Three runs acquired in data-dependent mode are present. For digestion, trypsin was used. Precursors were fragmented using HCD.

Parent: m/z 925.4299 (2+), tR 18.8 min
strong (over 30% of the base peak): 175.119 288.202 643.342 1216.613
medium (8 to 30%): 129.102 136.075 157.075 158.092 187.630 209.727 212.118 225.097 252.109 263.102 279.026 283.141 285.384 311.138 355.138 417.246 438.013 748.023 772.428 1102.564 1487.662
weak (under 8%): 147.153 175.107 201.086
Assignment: FDFSHNEAMKPEEIR
Estimated probability: 0.99
Calculated mass: 1848.8465 Da
Error: -0.7 ppm
Explained intensity: 62%
Observed mass: 1848.845 Da
Residues the ladder does not order: F1-D2, F3-H5, E7-K10, P11-E12
Assignments:
175.119,y1
288.202,y2
417.246,y3
643.342,y5
1102.564,y9
1216.613,y10
263.102,b2
158.092,y1-NH3
201.086,internal-EA
225.097,internal-SH
252.109,internal-HN